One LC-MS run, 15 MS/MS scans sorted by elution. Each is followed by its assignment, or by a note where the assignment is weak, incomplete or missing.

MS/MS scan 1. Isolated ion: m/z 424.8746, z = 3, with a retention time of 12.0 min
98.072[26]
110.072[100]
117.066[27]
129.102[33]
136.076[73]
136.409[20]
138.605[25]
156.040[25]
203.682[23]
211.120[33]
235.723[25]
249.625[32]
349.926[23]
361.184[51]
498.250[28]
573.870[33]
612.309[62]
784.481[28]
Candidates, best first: {"ARPSAEYHEGR": "probable"}
Protein: Glutamate dehydrogenase (ANACAC_03049, B0MHT7)
Peak identities: immonium H = 110.072, immonium Y = 136.076, b2-NH3 = 211.120, y4^2+ = 249.625, y3 = 361.184, y4 = 498.250, b6 = 612.309

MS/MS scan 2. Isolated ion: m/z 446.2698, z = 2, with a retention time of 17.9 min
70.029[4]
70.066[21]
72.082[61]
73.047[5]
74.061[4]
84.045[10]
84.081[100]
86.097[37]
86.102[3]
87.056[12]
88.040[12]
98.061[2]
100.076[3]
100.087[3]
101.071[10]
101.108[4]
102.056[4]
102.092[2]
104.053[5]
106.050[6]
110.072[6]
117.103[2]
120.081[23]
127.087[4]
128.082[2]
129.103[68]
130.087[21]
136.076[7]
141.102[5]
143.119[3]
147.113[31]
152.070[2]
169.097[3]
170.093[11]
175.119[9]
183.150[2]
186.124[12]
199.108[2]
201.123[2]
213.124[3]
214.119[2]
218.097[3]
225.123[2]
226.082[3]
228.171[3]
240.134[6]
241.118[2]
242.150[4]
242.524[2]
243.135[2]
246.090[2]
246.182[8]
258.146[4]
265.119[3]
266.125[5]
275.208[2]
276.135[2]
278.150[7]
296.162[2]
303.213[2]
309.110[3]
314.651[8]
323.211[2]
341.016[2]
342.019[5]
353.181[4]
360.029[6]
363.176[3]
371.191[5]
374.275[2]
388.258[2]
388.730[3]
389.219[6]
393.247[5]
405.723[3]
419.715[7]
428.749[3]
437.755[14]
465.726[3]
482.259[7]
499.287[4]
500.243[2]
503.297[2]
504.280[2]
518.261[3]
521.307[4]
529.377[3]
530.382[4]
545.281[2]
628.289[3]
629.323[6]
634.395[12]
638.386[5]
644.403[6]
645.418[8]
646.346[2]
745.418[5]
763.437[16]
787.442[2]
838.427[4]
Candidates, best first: {"KELQFVK": "secure"}
Protein: Pyruvate, phosphate dikinase (ppdK, B0MAG9)
Peak identities: immonium V = 72.082, immonium E-H2O = 84.045, immonium K-NH3 = 84.081, immonium L/I = 86.097, immonium Q = 101.071, a1 = 101.108, immonium E = 102.056, immonium F = 120.081, y1-H2O = 129.103, y1-NH3 = 130.087, y1 = 147.113, y2-H2O = 228.171, b2-H2O = 240.134, b2-NH3 = 241.118, y2 = 246.182, b2 = 258.146, internal ELQ-H2O = 353.181, internal ELQ = 371.191, internal LQF = 389.219, y3 = 393.247, p-NH3^2+ = 437.755, b4-NH3 = 482.259, b4 = 499.287, y4-H2O = 503.297, y4-NH3 = 504.280, internal ELQF = 518.261, y4 = 521.307, b5-NH3 = 629.323, y5 = 634.395, b5 = 646.346, b6 = 745.418, y6 = 763.437

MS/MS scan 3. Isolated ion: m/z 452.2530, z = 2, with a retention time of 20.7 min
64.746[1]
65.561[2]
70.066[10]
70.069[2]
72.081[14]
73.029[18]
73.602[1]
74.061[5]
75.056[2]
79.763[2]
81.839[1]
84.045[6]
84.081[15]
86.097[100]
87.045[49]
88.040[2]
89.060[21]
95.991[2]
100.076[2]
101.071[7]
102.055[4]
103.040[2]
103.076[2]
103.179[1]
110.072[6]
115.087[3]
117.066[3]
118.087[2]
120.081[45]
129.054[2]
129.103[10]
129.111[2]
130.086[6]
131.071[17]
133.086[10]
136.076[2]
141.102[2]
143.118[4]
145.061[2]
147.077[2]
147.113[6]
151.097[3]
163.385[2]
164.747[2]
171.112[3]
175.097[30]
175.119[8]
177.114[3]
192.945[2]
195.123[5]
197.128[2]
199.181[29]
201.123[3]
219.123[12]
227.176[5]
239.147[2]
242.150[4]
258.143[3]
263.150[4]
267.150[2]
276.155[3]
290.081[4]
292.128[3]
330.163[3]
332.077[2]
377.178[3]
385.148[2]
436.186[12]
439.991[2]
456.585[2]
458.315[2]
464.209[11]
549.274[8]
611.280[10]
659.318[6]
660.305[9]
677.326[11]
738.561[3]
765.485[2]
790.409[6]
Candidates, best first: {"LLQIC(cam)EK": "secure"}
Protein: Cell division protein FtsZ (ftsZ, B0M8Y3)
Peak identities: immonium E-H2O = 84.045, immonium K-NH3 = 84.081, immonium L/I = 86.097, immonium Q = 101.071, immonium E = 102.055, y1-H2O = 129.103, y1-NH3 = 130.086, y1 = 147.113, a2 = 199.181, b2 = 227.176, y2-H2O = 258.143, y2 = 276.155, y5-H2O^2+ = 330.163, y3 = 436.186, y4 = 549.274, y5-H2O = 659.318, y5-NH3 = 660.305, y5 = 677.326, y6 = 790.409
Looks chimeric with: SGFFSSDR [z=2] - b2 = 145.061, y1 = 175.119, b3 = 292.128, y3 = 377.178, y4 = 464.209, y5 = 611.280

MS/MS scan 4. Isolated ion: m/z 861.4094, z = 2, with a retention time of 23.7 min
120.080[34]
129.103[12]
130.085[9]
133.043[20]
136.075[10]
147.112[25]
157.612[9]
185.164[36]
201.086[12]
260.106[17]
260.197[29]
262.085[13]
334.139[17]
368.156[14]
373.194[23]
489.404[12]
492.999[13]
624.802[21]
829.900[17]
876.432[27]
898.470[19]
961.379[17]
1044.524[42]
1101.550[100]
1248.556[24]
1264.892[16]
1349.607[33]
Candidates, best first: {"IVC(cam)TM(ox)GPATDDDAVLK": "probable"}
Protein: Pyruvate kinase (pyk, B0M9Z8)
Peak identities: y1-H2O = 129.103, y1-NH3 = 130.085, immonium C(cam) = 133.043, y1 = 147.112, a2 = 185.164, internal VC(cam) = 260.106, y2 = 260.197, internal C(cam)T = 262.085, b3 = 373.194, y12^2+ = 624.802, y8 = 876.432, y10 = 1044.524, y11 = 1101.550, y12 = 1248.556, y13 = 1349.607

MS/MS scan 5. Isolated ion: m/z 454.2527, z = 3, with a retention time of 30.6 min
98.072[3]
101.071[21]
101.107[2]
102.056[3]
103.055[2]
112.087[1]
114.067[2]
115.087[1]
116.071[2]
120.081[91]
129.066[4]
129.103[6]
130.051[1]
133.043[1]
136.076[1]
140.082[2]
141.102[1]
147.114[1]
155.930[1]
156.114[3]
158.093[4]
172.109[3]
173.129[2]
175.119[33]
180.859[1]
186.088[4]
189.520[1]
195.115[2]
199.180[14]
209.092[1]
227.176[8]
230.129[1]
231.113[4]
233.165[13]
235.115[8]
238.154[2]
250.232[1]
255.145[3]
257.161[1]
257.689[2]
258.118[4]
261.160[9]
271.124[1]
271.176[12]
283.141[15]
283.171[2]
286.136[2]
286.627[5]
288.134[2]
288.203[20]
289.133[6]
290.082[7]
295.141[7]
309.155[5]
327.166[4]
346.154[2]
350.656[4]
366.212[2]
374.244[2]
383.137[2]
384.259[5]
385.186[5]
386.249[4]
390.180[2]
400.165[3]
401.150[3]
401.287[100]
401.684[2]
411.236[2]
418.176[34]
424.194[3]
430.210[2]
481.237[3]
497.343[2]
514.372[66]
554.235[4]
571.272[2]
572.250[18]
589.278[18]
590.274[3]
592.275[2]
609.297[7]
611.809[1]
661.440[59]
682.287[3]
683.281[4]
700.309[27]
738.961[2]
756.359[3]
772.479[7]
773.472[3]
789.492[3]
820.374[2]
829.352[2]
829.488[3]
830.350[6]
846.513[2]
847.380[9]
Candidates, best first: {"KC(cam)EPGQFIIIR": "secure"}
Protein: Oxidoreductase NAD-binding domain protein (ANACAC_02626, B0MGB6)
Peak identities: immonium Q = 101.071, a1 = 101.107, immonium E = 102.056, immonium R-NH3 = 112.087, immonium F = 120.081, immonium C(cam) = 133.043, y1-NH3 = 158.093, y1 = 175.119, internal GQ = 186.088, internal II-CO = 199.180, internal II = 227.176, internal FI-CO = 233.165, y4^2+ = 257.689, b4^2+ = 258.118, internal FI = 261.160, b2-H2O = 271.124, y2-NH3 = 271.176, internal PGQ = 283.141, b5^2+ = 286.627, y2 = 288.203, b2 = 289.133, internal C(cam)E = 290.082, b6^2+ = 350.656, internal FII = 374.244, y3-NH3 = 384.259, a3 = 390.180, b3-H2O = 400.165, b3-NH3 = 401.150, y3 = 401.287, b3 = 418.176, b7^2+ = 424.194, internal PGQF = 430.210, y4-NH3 = 497.343, y4 = 514.372, b5-H2O = 554.235, b5 = 572.250, y5 = 661.440, b6-NH3 = 683.281, b6 = 700.309, y6-NH3 = 772.479, y6 = 789.492, y7-NH3 = 829.488, b7-NH3 = 830.350, y7 = 846.513, b7 = 847.380

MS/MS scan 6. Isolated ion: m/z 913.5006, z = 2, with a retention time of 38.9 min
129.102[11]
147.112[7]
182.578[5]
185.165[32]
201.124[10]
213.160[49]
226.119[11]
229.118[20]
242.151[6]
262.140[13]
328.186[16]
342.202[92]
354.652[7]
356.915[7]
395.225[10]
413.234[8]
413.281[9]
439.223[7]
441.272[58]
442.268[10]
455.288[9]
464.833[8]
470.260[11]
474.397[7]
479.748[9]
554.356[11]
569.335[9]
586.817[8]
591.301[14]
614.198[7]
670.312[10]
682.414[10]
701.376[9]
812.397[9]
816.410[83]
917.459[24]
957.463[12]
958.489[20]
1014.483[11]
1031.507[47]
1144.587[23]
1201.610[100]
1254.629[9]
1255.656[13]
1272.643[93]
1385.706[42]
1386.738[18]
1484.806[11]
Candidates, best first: {"LVEVIAGINTPQETVDK": "secure"}
Protein: 3-hydroxybutyryl-CoA dehydrogenase (ANACAC_00254, B0M9N2)
Peak identities: y1-H2O = 129.102, y1 = 147.112, a2 = 185.165, internal TV = 201.124, b2 = 213.160, internal PQ = 226.119, internal VE = 229.118, internal IAG = 242.151, y2 = 262.140, internal VEV = 328.186, b3 = 342.202, b4 = 441.272, b5 = 554.356, y5 = 591.301, b7 = 682.414, y7 = 816.410, y8 = 917.459, y9-NH3 = 1014.483, y9 = 1031.507, y10 = 1144.587, y11 = 1201.610, y12-H2O = 1254.629, y12 = 1272.643, y14 = 1484.806

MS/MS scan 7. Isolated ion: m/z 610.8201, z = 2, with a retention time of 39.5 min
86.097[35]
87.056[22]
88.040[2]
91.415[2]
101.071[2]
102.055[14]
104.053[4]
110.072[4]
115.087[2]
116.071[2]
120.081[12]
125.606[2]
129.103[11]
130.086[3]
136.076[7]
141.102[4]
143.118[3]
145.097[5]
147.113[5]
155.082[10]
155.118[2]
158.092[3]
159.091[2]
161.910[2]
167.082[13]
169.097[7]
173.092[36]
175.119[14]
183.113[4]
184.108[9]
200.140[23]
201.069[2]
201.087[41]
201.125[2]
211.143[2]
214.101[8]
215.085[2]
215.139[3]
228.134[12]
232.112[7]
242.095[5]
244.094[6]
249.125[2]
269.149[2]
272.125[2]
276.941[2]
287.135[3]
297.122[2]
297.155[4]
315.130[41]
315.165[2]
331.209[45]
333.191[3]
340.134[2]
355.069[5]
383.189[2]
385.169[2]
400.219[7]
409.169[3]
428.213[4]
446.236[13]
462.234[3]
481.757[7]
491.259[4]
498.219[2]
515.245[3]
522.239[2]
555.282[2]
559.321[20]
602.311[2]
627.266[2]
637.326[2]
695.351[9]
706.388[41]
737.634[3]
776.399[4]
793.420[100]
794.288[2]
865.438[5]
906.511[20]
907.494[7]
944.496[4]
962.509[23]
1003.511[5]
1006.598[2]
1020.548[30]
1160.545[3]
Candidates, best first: {"AENLSFLDGVR": "secure"}
Protein: Inosose dehydratase (iolE, B0MFL3)
Peak identities: immonium L/I = 86.097, immonium N = 87.056, immonium D = 88.040, immonium E = 102.055, immonium F = 120.081, y1-NH3 = 158.092, a2 = 173.092, y1 = 175.119, internal LS-H2O = 183.113, internal NL-CO = 200.140, b2 = 201.087, internal LS = 201.125, internal NL = 228.134, internal EN = 244.094, internal DGV = 272.125, a3 = 287.135, b3-H2O = 297.122, internal NLS-H2O = 297.155, b3 = 315.130, internal NLS = 315.165, y3 = 331.209, a4 = 400.219, b4 = 428.213, y4 = 446.236, internal NLSF = 462.234, b5-NH3 = 498.219, b5 = 515.245, y5 = 559.321, y6 = 706.388, y7-NH3 = 776.399, y7 = 793.420, y8 = 906.511, y9 = 1020.548

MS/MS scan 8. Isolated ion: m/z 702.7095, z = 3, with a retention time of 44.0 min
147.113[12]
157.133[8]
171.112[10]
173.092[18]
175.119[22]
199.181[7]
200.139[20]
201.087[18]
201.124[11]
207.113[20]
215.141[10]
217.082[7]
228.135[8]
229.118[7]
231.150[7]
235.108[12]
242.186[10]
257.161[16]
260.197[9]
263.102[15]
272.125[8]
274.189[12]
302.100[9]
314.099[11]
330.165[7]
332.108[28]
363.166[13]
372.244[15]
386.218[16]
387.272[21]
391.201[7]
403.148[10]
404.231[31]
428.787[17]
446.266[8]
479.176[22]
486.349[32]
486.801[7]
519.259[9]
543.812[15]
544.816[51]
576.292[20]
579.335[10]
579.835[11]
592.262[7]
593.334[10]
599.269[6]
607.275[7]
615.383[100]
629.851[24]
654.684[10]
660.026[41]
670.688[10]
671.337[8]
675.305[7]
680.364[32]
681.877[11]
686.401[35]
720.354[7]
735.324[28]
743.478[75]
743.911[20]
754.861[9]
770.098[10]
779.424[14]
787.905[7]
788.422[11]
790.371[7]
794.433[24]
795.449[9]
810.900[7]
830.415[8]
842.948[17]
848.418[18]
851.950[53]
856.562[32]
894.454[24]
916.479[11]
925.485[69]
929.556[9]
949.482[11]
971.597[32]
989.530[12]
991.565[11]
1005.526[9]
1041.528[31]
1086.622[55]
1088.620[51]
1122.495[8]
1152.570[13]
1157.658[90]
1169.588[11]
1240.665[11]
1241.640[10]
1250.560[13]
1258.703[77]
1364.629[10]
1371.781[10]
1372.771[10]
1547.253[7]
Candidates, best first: {"GAKFDTDLTADDLKEVIVR": "secure"}
Protein: Pyruvate, phosphate dikinase (ppdK, B0MAG9)
Peak identities: internal TA = 173.092, y1 = 175.119, internal AK = 200.139, internal DL-CO = 201.124, internal LT = 215.141, internal DT = 217.082, internal DL = 229.118, internal FD-CO = 235.108, internal LK = 242.186, b3 = 257.161, internal FD = 263.102, y2 = 274.189, internal ADD = 302.100, internal DTD-H2O = 314.099, internal TDL = 330.165, internal DTD = 332.108, y6^2+ = 372.244, b4-H2O = 386.218, y3 = 387.272, internal KFD = 391.201, internal TADD = 403.148, b4 = 404.231, y7^2+ = 428.787, internal FDTD = 479.176, y4 = 486.349, b5 = 519.259, y9^2+ = 543.812, y10^2+ = 579.335, y10^2+ iso1 = 579.835, y5 = 615.383, y11^2+ = 629.851, y17^3+ = 660.026, y12^2+ = 686.401, b7 = 735.324, y6 = 743.478, y13^2+ = 743.911, y14^2+ = 794.433, b15^2+ = 810.900, b8-H2O = 830.415, y15-H2O^2+ = 842.948, b8 = 848.418, y15^2+ = 851.950, y7 = 856.562, y16-H2O^2+ = 916.479, y16^2+ = 925.485, y8 = 971.597, y17^2+ = 989.530, y9 = 1086.622, y10 = 1157.658, b12 = 1250.560, y11 = 1258.703, y12 = 1371.781

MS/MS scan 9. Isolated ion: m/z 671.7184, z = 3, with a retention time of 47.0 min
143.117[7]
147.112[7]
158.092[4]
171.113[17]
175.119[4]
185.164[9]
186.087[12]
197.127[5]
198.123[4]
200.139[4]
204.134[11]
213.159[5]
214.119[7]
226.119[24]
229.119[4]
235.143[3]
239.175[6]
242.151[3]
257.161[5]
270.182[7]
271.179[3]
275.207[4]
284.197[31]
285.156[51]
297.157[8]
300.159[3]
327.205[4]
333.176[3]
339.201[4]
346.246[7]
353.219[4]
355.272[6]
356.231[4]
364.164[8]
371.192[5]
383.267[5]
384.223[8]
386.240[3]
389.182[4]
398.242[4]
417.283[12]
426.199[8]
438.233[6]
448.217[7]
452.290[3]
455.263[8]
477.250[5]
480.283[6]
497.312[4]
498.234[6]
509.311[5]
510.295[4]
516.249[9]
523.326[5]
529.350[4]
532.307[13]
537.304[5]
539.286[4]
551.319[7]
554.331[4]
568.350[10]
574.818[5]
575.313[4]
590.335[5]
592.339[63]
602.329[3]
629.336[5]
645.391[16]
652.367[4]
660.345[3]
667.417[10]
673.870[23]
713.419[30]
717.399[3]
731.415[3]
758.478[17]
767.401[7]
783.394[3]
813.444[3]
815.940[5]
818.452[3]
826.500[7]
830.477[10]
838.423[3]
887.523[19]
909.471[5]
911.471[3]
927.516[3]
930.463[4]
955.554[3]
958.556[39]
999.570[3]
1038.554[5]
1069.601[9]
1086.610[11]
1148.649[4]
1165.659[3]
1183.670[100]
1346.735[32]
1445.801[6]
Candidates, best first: {"IGLVNAVYPQAELLDAAKK": "secure"}
Protein: short-chain-enoyl-CoA hydratase (crt, B0M9N3)
Peak identities: a2 = 143.117, y1 = 147.112, internal NA-CO = 158.092, b2 = 171.113, internal LV-CO = 185.164, internal NA = 186.087, internal PQ-CO = 198.123, internal AK = 200.139, internal LV = 213.159, internal VN = 214.119, internal PQ = 226.119, internal LD = 229.119, internal GLV = 270.182, internal AAK = 271.179, y2 = 275.207, b3 = 284.197, internal VNA = 285.156, internal PQA = 297.157, internal LVN = 327.205, y3 = 346.246, a4 = 355.272, internal LDAA = 371.192, b4 = 383.267, internal GLVN = 384.223, internal YPQ = 389.182, internal LVNA = 398.242, y4 = 417.283, internal PQAE = 426.199, internal NAVY = 448.217, b5-NH3 = 480.283, b5 = 497.312, y5 = 532.307, internal PQAEL = 539.286, b6-NH3 = 551.319, b6 = 568.350, y11^2+ = 592.339, y6 = 645.391, internal PQAELL = 652.367, b7 = 667.417, y12^2+ = 673.870, y7 = 758.478, b8-NH3 = 813.444, y15^2+ = 815.940, b8 = 830.477, y8 = 887.523, y9 = 958.556, b10-NH3 = 1038.554, y10-NH3 = 1069.601, y10 = 1086.610, y11-H2O = 1165.659, y11 = 1183.670, y12 = 1346.735, y13 = 1445.801

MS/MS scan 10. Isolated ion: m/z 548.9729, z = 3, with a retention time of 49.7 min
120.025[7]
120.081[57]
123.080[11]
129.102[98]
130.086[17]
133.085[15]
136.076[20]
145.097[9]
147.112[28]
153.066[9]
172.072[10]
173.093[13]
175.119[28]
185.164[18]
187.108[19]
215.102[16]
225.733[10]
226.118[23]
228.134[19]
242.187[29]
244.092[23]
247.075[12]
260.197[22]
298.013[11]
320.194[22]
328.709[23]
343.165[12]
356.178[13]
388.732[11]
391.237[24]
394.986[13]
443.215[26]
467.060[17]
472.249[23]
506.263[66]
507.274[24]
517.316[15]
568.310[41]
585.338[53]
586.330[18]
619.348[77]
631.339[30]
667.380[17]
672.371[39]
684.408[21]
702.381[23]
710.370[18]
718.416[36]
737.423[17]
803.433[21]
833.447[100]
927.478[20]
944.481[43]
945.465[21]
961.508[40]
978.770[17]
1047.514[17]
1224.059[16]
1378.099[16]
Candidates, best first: {"LKTAGNVQDVLDMLK": "secure"}
Protein: Mannitol-specific phosphotransferase enzyme IIA component (mtlA, B0MBD8)
Peak identities: y1-H2O = 129.102, y1-NH3 = 130.086, internal TA-CO = 145.097, y1 = 147.112, internal GN = 172.072, internal TA = 173.093, internal DV-CO = 187.108, internal DV = 215.102, internal VQ = 228.134, b2 = 242.187, internal QD = 244.092, internal DM = 247.075, y2 = 260.197, y3 = 391.237, internal DVLD = 443.215, y8-H2O^2+ = 472.249, y4 = 506.263, b6-NH3 = 568.310, b6 = 585.338, y5 = 619.348, b7-NH3 = 667.380, b7 = 684.408, y6 = 718.416, y7 = 833.447, b9 = 927.478, y8-NH3 = 944.481, y8 = 961.508

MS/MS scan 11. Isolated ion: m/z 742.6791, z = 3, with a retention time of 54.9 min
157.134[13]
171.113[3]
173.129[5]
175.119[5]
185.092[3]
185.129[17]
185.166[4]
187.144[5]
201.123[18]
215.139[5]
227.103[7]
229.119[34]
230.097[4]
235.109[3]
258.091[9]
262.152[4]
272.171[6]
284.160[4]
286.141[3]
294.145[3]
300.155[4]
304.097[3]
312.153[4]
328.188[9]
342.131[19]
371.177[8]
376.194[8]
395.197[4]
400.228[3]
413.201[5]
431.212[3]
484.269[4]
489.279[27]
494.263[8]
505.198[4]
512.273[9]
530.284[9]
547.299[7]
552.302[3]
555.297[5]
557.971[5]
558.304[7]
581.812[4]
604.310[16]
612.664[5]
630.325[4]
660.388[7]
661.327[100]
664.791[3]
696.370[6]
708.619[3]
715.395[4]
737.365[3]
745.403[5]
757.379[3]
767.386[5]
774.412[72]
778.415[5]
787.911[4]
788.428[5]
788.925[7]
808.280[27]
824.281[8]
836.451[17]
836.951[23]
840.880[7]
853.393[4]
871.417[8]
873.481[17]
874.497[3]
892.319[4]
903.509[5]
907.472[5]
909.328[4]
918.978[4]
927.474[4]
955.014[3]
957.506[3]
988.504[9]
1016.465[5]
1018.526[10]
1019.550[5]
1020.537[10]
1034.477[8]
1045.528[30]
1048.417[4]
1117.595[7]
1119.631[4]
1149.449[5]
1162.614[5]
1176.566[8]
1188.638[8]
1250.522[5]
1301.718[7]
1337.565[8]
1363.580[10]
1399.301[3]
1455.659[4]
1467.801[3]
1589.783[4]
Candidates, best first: {"VEVTTPEDYM(ox)GDVIGDINSR": "secure"}
Protein: Elongation factor G (fusA, B0MHE9)
Peak identities: internal IG = 171.113, y1 = 175.119, a2 = 201.123, internal PE = 227.103, b2 = 229.119, y2 = 262.152, internal IGD = 286.141, y5-NH3^2+ = 294.145, internal TTP = 300.155, b3 = 328.188, internal PED = 342.131, y3 = 376.194, internal EVTT = 431.212, y4 = 489.279, internal PEDY = 505.198, b5-H2O = 512.273, b5 = 530.284, y5 = 604.310, y6 = 661.327, y7-NH3 = 757.379, y7 = 774.412, b8-H2O = 853.393, b8 = 871.417, y8 = 873.481, y9 = 988.504, b9-H2O = 1016.465, b9 = 1034.477, y10 = 1045.528

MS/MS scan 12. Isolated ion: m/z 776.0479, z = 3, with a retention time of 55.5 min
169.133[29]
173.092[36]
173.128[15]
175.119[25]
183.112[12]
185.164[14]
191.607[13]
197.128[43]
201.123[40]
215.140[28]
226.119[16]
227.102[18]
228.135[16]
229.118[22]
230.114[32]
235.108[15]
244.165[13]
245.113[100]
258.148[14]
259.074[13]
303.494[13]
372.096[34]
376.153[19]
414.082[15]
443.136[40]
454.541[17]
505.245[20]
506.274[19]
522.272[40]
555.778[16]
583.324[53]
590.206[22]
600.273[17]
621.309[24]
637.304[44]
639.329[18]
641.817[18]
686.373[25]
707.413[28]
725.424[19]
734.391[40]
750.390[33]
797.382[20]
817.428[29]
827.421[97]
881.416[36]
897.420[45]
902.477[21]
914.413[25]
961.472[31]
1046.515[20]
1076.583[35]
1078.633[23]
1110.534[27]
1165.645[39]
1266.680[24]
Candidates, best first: {"C(cam)NNAFKPVITATQMLDSM(ox)IR": "uncertain", "C(cam)NNAFKPVITATQM(ox)LDSMIR": "outside chance"}
The doubt is over which residue is modified.
Protein: Pyruvate kinase (pyk, B0M9Z8)
Peak identities under the best match: y1 = 175.119, b3-NH3 = 372.096, b4-NH3 = 443.136, y8^2+ = 505.245, y4 = 522.272, y9^2+ = 555.778, b5-NH3 = 590.206, y5 = 637.304, y11^2+ = 641.817, y6 = 750.390, y7-CH4SO = 817.428, y7 = 881.416, b8-NH3 = 914.413, y9 = 1110.534

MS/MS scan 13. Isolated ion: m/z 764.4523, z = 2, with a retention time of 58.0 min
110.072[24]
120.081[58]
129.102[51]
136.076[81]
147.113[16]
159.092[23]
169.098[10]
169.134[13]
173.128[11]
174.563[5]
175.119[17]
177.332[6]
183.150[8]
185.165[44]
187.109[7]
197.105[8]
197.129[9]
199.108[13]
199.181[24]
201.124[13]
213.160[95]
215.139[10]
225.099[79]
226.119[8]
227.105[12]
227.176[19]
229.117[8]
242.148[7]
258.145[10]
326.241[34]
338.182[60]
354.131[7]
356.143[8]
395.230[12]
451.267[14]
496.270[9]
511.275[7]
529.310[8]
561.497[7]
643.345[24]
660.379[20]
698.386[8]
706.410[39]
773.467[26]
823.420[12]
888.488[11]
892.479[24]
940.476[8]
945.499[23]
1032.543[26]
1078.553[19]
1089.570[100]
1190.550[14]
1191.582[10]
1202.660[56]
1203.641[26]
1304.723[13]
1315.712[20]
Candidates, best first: {"VLILGSGDIGLIMAR": "secure"}
Protein: Pyridine nucleotide-disulfide oxidoreductase (ANACAC_02732, B0MGL4)
Peak identities: y1 = 175.119, a2 = 185.165, b2 = 213.160, internal LGS = 258.145, b3 = 326.241, y6 = 660.379, y14-NH3^2+ = 706.410, y7 = 773.467, y8 = 888.488, y10 = 1032.543, y11 = 1089.570, y12 = 1202.660

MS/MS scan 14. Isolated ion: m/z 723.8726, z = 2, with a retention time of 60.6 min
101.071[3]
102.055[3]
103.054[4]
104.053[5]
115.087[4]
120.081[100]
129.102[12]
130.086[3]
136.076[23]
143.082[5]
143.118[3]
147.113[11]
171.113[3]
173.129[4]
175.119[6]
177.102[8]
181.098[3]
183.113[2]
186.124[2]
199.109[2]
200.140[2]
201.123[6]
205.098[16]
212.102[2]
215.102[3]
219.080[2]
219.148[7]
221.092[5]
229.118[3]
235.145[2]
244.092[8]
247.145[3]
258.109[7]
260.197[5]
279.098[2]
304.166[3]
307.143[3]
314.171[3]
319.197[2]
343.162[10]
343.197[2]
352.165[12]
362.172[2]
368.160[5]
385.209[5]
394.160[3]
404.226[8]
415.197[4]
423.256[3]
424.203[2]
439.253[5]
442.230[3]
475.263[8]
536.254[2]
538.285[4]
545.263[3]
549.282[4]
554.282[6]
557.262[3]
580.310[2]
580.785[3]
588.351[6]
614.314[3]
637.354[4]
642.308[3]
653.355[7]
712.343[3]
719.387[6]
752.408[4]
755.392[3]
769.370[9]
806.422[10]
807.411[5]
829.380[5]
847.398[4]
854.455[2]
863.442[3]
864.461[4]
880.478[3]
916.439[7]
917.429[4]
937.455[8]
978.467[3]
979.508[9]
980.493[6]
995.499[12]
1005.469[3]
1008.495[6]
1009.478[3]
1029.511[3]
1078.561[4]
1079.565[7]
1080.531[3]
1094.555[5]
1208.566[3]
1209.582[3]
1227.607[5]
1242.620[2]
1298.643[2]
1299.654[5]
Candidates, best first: {"FVDLGYEIFSTR": "probable"}
Protein: Carbamoyl phosphate synthase large chain (carB, B0M8Z5)
Peak identities: immonium E = 102.055, immonium F = 120.081, immonium Y = 136.076, y1 = 175.119, a2 = 219.148, b2 = 247.145, b3 = 362.172, internal VDLG = 385.209, b4 = 475.263, y6 = 752.408, b8 = 937.455, y11 = 1299.654

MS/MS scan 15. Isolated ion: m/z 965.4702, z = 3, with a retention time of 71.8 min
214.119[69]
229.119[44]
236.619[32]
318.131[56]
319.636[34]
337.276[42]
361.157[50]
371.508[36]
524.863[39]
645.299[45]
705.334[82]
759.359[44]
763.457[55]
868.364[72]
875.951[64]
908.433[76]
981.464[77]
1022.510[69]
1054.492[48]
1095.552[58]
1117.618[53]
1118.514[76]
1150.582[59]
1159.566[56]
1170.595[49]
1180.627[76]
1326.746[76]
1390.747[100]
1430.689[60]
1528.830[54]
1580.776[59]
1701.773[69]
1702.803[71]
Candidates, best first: {"NVTDFGAFIDLGGADGLLHISEM(ox)SWGR": "probable"}
Protein: 4-hydroxy-3-methylbut-2-enyl diphosphate reductase (ispH, B0MJ43)
Peak identities: b2 = 214.119, y5-NH3^2+ = 318.131, b7 = 705.334, y7 = 868.364, y8 = 981.464, y20^2+ = 1095.552, y9 = 1118.514, y22-H2O^2+ = 1150.582, y22^2+ = 1159.566, y16 = 1701.773

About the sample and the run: Species listed for the study: Anaerostipes caccae and Pseudoramibacter alactolyticus. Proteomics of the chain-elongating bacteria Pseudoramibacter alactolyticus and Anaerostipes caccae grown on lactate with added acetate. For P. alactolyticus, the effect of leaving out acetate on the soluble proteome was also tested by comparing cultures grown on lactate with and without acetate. Experimental condition: material: cells; time: mid-exponential phase. Protein cleavage by trypsin. The mass spectrometer used was Q Exactive, with HCD as the fragmentation method.